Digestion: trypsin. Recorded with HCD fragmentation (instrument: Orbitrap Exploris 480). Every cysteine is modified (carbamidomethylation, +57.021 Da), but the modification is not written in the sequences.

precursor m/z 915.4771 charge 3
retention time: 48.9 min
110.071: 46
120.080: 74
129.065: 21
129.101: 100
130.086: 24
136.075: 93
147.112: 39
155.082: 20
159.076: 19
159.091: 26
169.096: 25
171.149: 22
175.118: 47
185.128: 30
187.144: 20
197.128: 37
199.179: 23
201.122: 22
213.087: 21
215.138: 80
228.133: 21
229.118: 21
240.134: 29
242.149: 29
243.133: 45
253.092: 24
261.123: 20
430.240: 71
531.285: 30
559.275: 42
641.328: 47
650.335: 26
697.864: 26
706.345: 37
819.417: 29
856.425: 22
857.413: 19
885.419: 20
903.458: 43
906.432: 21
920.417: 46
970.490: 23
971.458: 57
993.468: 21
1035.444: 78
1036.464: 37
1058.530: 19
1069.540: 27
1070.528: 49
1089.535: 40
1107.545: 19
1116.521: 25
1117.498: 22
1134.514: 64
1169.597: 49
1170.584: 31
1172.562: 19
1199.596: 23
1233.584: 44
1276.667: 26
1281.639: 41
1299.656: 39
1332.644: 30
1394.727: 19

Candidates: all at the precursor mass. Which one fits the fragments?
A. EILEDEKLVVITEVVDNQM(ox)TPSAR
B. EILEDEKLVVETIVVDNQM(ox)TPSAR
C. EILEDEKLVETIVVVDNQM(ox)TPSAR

C.

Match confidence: almost certain, 99%
Peak annotations: 175.118 is y1 | 430.240 is y4 | 531.285 is y5 | 920.417 is y8 | 1035.444 is y9 | 1134.514 is y10 | 1233.584 is y11 | 1332.644 is y12 | 243.133 is b2 | 857.413 is b7 | 970.490 is b8 | 1299.656 is b11 | 650.335 is b11²⁺ | 1107.545 is b19²⁺ | 856.425 is y8-CH4SO | 1116.521 is y10-H2O | 1117.498 is y10-NH3 | 1281.639 is b11-H2O | 641.328 is b11-H2O²⁺ | 1394.727 is b12-H2O | 697.864 is b12-H2O²⁺ | 215.138 is a2